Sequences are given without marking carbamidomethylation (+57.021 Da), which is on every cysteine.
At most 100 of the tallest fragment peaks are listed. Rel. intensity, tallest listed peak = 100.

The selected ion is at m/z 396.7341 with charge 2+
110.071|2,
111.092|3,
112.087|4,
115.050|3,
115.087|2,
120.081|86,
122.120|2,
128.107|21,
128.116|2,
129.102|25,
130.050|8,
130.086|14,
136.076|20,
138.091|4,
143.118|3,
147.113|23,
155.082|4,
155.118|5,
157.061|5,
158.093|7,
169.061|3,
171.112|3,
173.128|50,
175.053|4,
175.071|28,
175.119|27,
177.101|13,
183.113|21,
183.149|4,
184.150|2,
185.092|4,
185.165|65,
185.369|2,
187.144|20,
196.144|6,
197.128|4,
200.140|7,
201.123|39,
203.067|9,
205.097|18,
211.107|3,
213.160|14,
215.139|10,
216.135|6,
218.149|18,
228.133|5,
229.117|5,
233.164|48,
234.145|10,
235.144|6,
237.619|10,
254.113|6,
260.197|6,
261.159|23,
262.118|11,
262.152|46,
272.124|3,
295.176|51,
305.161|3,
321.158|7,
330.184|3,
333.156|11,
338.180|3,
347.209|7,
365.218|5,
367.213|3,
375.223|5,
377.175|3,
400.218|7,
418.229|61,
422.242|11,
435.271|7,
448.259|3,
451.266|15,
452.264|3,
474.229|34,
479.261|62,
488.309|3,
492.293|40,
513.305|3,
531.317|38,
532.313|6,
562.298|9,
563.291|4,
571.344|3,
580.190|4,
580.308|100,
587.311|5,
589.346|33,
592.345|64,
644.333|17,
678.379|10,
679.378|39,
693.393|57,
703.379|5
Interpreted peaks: Imm-F at 120.08; y6 at 592.35; y5 at 479.26; y7 at 693.39; a2 at 173.13; b2 at 201.12; y1-H2O at 129.10; y1 at 147.11; b2-H2O at 183.11; y2 at 218.15; y1-NH3 at 130.09; int. GGF at 262.12; y4 at 422.24; int. GGFA at 333.16; y3-H2O at 347.21; y2-H2O at 200.14; y3 at 365.22; int. IGG at 228.13
Proposed peptides:
* VTIGGFAK 0.99
PTMs: none
Monoisotopic mass: 791.4541 Da
Precursor mass error: -0.6 ppm
Matched intensity: 33%
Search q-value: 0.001
Neutral mass: 791.454 Da
Order not shown by the fragments: none

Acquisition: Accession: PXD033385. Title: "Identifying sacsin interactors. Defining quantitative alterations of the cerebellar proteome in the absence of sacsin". Organisms in this study: Homo sapiens and Mus musculus. The sample: strain: C57BL/6; material: cerebellum; genotype: wild type; extract: whole tissue lysate (8 M urea); method: Orbitrap Exploris 480. Cleaved with trypsin. Tandem mass spectra were obtained by HCD.